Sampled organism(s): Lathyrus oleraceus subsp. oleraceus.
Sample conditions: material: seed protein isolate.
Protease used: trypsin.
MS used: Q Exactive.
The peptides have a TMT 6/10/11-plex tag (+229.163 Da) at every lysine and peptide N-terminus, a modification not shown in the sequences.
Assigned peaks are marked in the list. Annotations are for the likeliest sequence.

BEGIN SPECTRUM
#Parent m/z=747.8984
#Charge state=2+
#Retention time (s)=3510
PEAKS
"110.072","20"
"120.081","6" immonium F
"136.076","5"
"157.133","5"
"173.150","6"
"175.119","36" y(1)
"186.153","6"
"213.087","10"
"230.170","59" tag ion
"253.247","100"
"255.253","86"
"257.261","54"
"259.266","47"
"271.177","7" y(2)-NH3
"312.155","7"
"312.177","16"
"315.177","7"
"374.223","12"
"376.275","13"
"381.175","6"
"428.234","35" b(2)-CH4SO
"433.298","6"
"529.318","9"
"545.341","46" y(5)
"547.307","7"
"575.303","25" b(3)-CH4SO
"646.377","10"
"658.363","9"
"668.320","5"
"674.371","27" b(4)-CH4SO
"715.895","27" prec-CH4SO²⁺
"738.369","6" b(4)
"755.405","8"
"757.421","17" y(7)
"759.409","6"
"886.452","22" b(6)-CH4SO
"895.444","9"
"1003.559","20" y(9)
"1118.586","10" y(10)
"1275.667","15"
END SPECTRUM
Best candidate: M(ox)DFVPDVSAIR, probability 99%
Elemental formula: C63[13C]4H108N15[15N]O20S | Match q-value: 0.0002 | Observed mass: 1493.782 Da